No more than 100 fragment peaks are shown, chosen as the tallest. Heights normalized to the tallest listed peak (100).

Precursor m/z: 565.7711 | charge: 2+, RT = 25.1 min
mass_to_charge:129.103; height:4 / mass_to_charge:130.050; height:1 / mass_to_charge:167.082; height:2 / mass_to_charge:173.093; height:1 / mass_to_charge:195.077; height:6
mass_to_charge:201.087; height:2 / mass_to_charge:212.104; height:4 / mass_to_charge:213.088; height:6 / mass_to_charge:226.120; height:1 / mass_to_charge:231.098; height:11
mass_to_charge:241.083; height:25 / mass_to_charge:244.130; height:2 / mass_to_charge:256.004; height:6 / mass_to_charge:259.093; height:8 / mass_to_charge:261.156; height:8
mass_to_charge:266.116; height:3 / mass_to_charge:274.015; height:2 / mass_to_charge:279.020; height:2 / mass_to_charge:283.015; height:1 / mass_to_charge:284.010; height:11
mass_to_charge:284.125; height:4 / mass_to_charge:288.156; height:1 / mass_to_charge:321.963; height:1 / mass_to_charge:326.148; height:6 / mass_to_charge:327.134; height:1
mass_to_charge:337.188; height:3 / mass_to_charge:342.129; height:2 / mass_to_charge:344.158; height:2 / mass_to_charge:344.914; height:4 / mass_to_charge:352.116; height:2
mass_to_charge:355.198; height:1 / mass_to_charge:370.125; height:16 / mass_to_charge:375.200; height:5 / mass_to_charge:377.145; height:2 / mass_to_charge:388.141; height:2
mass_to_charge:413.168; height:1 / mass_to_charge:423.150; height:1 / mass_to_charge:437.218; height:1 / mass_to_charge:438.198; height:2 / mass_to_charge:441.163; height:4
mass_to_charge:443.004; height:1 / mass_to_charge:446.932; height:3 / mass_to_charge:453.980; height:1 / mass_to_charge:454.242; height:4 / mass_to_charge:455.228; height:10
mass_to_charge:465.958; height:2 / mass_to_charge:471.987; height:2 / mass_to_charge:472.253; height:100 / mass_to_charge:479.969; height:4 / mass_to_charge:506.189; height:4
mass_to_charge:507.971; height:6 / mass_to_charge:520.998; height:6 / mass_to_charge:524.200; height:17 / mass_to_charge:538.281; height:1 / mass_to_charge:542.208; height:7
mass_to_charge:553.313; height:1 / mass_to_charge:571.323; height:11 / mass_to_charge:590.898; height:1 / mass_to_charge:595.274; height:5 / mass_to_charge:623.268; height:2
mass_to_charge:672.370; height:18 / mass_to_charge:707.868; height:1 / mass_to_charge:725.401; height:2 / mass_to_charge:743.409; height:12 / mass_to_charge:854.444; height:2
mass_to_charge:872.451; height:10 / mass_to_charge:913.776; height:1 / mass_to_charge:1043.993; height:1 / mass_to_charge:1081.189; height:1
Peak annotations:
m/z 472.253: y_4
m/z 241.083: b_2-H2O
m/z 672.370: y_6
m/z 370.125: b_3-H2O
m/z 743.409: y_7
m/z 231.098: a_2
m/z 571.323: y_5
m/z 872.451: y_8
m/z 455.228: y_4-NH3
m/z 261.156: y_2
m/z 259.093: b_2
m/z 542.208: b_5-H2O
m/z 326.148: int PNN
m/z 375.200: y_3
m/z 441.163: b_4-H2O
m/z 129.103: y_1-H2O
m/z 212.104: int PN
m/z 454.242: y_4-H2O
m/z 201.087: int EA
m/z 725.401: y_7-H2O
m/z 854.444: y_8-H2O
m/z 244.130: y_2-NH3
m/z 388.141: b_3
m/z 173.093: int AT
Putative peptide: EEEATVPNNK
Chance of being right: 99%
Other contenders: nothing close
Molecular formula: C46H75N13O20; Monoisotopic mass: 1129.5251 Da; Matched intensity: 67%; Bonds covered: 7 of 9; Protein: L-lactate dehydrogenase B chain (LDHB, P07195); Residues: 14-23; Organism: Homo sapiens; Precursor neutral mass: 1129.528 Da

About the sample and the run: Species of origin: Homo sapiens. Acquired with HCD fragmentation.